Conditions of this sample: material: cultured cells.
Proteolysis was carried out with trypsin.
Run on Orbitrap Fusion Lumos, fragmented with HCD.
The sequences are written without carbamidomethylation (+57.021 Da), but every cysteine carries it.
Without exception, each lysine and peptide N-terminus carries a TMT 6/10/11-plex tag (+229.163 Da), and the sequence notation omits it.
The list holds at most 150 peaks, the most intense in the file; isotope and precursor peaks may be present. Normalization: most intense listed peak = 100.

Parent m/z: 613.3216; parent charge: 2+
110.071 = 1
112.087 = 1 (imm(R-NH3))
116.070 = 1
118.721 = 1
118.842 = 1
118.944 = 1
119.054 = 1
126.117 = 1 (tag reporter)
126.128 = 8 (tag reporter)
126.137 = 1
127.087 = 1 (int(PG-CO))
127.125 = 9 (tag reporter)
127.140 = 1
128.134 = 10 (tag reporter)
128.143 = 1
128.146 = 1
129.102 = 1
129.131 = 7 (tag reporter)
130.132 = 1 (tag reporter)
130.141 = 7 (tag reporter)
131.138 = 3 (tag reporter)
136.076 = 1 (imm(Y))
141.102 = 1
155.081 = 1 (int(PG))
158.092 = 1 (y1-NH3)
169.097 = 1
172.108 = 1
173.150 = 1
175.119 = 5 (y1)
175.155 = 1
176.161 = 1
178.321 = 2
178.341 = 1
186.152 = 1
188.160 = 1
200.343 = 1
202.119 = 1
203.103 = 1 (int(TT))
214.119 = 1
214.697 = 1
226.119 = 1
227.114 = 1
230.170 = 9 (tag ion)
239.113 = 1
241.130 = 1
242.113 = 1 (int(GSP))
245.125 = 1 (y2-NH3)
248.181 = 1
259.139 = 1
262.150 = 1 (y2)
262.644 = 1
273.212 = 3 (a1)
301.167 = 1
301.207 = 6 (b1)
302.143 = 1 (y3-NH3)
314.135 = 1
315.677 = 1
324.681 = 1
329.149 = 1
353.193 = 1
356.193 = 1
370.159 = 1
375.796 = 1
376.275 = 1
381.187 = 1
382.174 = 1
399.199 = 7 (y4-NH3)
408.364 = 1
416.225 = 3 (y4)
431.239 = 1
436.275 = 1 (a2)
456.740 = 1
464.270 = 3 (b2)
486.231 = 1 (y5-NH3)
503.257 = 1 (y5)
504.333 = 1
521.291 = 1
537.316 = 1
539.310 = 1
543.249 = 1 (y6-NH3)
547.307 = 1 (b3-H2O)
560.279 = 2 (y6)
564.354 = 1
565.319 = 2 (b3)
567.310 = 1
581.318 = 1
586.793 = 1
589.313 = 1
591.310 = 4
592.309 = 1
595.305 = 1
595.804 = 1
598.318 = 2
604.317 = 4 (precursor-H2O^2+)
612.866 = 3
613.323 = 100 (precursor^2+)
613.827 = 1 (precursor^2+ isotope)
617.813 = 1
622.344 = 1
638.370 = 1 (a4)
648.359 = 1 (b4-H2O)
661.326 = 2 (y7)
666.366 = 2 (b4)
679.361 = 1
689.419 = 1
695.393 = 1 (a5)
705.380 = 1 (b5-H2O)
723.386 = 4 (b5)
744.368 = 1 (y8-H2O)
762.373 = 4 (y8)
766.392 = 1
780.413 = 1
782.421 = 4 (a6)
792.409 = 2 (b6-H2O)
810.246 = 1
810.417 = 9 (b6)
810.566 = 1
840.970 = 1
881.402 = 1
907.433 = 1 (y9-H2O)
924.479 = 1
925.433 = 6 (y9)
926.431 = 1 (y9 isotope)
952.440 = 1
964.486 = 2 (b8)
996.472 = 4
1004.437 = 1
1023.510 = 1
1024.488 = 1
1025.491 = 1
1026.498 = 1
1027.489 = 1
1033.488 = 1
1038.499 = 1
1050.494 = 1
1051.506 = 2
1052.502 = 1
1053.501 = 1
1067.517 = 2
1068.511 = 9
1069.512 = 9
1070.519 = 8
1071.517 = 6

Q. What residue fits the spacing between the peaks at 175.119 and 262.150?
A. A difference of 87.031 is observed; it matches serine (S), residue mass 87.032.

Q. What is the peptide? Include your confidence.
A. AYTTGSPGSR (0.99)